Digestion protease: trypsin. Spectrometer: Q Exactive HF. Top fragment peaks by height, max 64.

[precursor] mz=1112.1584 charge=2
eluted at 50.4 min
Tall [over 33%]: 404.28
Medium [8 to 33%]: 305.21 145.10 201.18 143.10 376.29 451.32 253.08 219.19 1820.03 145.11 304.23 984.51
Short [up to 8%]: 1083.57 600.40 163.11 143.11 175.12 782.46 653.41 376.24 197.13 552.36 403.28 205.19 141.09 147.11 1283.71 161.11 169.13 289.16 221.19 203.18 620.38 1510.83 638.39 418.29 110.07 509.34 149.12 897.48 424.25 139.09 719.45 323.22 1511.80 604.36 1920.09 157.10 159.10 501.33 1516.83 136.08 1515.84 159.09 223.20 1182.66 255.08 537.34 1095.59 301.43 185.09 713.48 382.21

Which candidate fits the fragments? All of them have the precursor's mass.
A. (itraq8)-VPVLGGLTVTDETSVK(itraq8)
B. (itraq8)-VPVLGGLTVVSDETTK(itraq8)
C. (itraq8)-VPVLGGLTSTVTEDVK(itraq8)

(B)
b and y ions matched: 10 for A, 15 for B and 9 for C.

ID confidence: 99%
Peak assignments:
mz,ion
169.13,internal PV-CO
197.13,internal PV
376.29,a1
404.28,b1
424.25,internal PVLGG
451.32,y1
501.33,b2
537.34,internal PVLGGL
552.36,y2
600.40,b3
653.41,y3
713.48,b4
782.46,y4
897.48,y5
984.51,y6
1083.57,y7
1182.66,y8
1283.71,y9
1510.83,y12
1820.03,y15